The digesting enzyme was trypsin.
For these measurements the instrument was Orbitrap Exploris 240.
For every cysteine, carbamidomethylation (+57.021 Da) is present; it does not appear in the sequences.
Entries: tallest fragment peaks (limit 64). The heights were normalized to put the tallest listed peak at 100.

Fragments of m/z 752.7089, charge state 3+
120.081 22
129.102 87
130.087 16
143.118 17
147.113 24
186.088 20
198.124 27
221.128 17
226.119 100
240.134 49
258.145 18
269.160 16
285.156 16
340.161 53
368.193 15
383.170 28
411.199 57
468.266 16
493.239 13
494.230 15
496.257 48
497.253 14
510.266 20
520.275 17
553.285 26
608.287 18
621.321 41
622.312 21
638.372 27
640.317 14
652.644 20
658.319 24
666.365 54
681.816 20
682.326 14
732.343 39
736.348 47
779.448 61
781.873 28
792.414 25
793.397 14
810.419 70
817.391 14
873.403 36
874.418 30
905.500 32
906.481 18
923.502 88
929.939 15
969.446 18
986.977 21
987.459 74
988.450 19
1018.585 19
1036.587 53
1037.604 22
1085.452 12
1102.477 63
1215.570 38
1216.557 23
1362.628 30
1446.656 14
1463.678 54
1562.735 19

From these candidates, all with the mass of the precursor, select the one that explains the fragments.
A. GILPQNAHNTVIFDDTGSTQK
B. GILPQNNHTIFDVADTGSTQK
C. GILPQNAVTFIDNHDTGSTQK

C. Matches (b and y ions) = 9 for A, 7 for B and 19 for C.

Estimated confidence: firm, 99%
Fragment ions:
immonium F	120.081
y1-H2O	129.102
y1-NH3	130.087
a2	143.118
y1	147.113
y2-NH3	258.145
internal NAV	285.156
internal PQN	340.161
internal PQNA	411.199
y9^2	494.230
internal PQNAV	510.266
y5	520.275
y11^2	608.287
y6	621.321
y18^3	658.319
y12^2	681.816
y13^2	732.343
y7	736.348
y14^2	781.873
y15^2	817.391
y8	873.403
y16^2	874.418
y17-NH3^2	929.939
y9-H2O	969.446
y18^2	986.977
y9	987.459
y10-NH3	1085.452
y10	1102.477
y11	1215.570
y12	1362.628
y13-NH3	1446.656
y13	1463.678
y14	1562.735